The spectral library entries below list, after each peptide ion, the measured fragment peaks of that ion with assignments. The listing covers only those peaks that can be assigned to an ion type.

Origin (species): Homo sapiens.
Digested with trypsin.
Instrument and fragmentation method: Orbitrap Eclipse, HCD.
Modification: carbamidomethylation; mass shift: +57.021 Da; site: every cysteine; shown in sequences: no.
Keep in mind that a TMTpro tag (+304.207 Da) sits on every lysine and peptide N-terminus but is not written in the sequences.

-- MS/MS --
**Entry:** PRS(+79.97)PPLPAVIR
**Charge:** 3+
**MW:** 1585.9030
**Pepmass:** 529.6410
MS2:
175.118 -> 38 <y1>
268.164 -> 11 <int. PAV>
279.687 -> 30 <b2²⁺>
305.213 -> 20 <cleaved tag>
308.196 -> 7 <int. PPL>
314.197 -> 100 <b3-H3PO4²⁺>
363.186 -> 32 <b3²⁺>
431.778 -> 6 <y8²⁺>
538.334 -> 9 <y5-NH3>
551.839 -> 6 <b8-H3PO4²⁺>
552.339 -> 8 <b8-H3PO4²⁺ iso1>
555.359 -> 44 <y5>
575.353 -> 6 <int. PPLPAV>
627.389 -> 14 <b3-H3PO4>
668.444 -> 6 <y6>
765.496 -> 11 <y7>
845.525 -> 6 <y8-NH3>
862.548 -> 61 <y8>
How sure: 99%

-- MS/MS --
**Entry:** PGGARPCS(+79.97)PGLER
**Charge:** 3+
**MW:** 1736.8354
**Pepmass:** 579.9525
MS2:
112.087 -> 6 <Imm-R-NH3>
158.092 -> 6 <y1-NH3>
175.118 -> 50 <y1>
287.134 -> 6 <y2-NH3>
304.161 -> 7 <y2>
305.214 -> 8 <cleaved tag>
372.227 -> 19 <b5²⁺>
420.754 -> 6 <b6²⁺>
459.288 -> 7 <b2>
500.769 -> 10 <b7²⁺>
516.309 -> 15 <b3>
535.279 -> 66 <b8-H3PO4²⁺>
547.293 -> 100 <prec-H3PO4³⁺>
554.292 -> 8 <y5-NH3>
571.318 -> 93 <y5>
587.346 -> 8 <b4>
612.316 -> 12 <b10-H3PO4²⁺>
640.340 -> 7 <y6-H3PO4>
661.305 -> 5 <b10²⁺>
726.420 -> 14 <b5-NH3>
733.373 -> 7 <b12-H3PO4²⁺>
897.421 -> 15 <y8-H3PO4>
How sure: 99%

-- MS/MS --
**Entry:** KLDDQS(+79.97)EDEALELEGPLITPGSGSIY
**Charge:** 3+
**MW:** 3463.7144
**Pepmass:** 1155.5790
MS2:
155.081 -> 31 <int. GP>
183.149 -> 29 <int. PL-CO>
211.143 -> 21 <int. PL>
215.138 -> 15 <int. IT>
224.102 -> 12 <int. PGS-H2O>
242.113 -> 30 <int. PGS>
243.133 -> 13 <int. LE>
268.165 -> 16 <int. GPL>
299.134 -> 34 <int. PGSG>
305.214 -> 18 <cleaved tag>
369.212 -> 12 <int. ITPG>
386.166 -> 39 <int. PGSGS>
483.317 -> 36 <b3²⁺>
499.250 -> 18 <int. PGSGSI>
540.830 -> 51 <b4²⁺>
604.859 -> 11 <b5²⁺>
639.370 -> 22 <b6-H3PO4²⁺>
680.323 -> 97 <y7>
703.890 -> 17 <b7-H3PO4²⁺>
737.516 -> 26 <b1>
761.405 -> 57 <b8-H3PO4²⁺>
781.371 -> 30 <y8>
810.392 -> 11 <b8²⁺>
825.925 -> 69 <b9-H3PO4²⁺>
861.444 -> 100 <b10-H3PO4²⁺>
874.914 -> 20 <b9²⁺>
875.415 -> 29 <b9²⁺ iso1>
910.432 -> 30 <b10²⁺>
917.986 -> 46 <b11-H3PO4²⁺>
965.626 -> 26 <b3>
966.974 -> 17 <b11²⁺>
982.506 -> 63 <b12-H3PO4²⁺>
1031.494 -> 29 <b12²⁺>
1080.652 -> 29 <b4>
How sure: 99%

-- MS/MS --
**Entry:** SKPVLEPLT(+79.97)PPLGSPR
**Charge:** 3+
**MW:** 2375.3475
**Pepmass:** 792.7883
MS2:
175.118 -> 3 <y1>
197.128 -> 3 <int. PV>
255.144 -> 4 <y2-NH3>
272.171 -> 7 <y2>
305.213 -> 8 <cleaved tag>
362.210 -> 5 <y7²⁺>
392.246 -> 5 <b1>
403.728 -> 3 <y8-H3PO4²⁺>
412.777 -> 9 <b2²⁺>
416.224 -> 3 <y4>
439.254 -> 2 <int. PVLE>
452.249 -> 4 <int. PPLGS>
510.837 -> 18 <b4²⁺>
567.380 -> 14 <b5²⁺>
626.360 -> 9 <y6>
631.901 -> 35 <b6²⁺>
680.427 -> 5 <b7²⁺>
705.402 -> 6 <y7-H2O>
706.387 -> 7 <y7-NH3>
723.413 -> 100 <y7>
736.970 -> 2 <b8²⁺>
760.129 -> 12 <prec-H3PO4³⁺>
778.488 -> 10 <b9-H3PO4²⁺>
806.450 -> 9 <y8-H3PO4>
824.547 -> 4 <b2>
1016.585 -> 22 <y10-H3PO4>
1020.666 -> 2 <b4>
1133.751 -> 2 <b5>
1145.627 -> 5 <y11-H3PO4>
1258.712 -> 5 <y12-H3PO4>
1262.795 -> 5 <b6>
1454.833 -> 11 <y14-H3PO4>
How sure: 99%

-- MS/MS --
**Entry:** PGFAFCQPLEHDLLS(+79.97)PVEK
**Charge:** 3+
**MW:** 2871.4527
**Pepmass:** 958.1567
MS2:
110.071 -> 26 <Imm-H>
120.080 -> 24 <Imm-F>
183.149 -> 11 <int. PL-CO>
211.143 -> 9 <int. PL>
253.092 -> 22 <int. HD>
267.108 -> 10 <int. EH>
289.096 -> 20 <int. CQ>
305.214 -> 34 <cleaved tag>
339.201 -> 11 <int. QPL>
340.185 -> 16 <int. PLE>
382.135 -> 18 <int. EHD>
451.320 -> 49 <y1>
459.288 -> 18 <b2>
578.361 -> 15 <a3>
580.362 -> 57 <y2>
592.271 -> 23 <int. PLEHD>
606.356 -> 53 <b3>
662.382 -> 11 <y9-H3PO4²⁺>
662.883 -> 12 <y9-H3PO4²⁺ iso1>
677.393 -> 77 <b4>
679.431 -> 16 <y3>
705.357 -> 10 <int. PLEHDL>
776.482 -> 100 <y4>
824.461 -> 50 <b5>
845.503 -> 38 <y5-H3PO4>
852.411 -> 58 <b12²⁺>
852.912 -> 97 <b12²⁺ iso1>
984.491 -> 28 <b6>
1000.007 -> 14 <b15-H3PO4²⁺>
1071.669 -> 12 <y7-H3PO4>
1084.555 -> 9 <a7>
1085.562 -> 11 <a7 iso1>
1112.548 -> 66 <b7>
1186.693 -> 18 <y8-H3PO4>
1322.685 -> 12 <b9>
1451.734 -> 14 <b10>
1452.731 -> 17 <b10 iso1>
How sure: 99%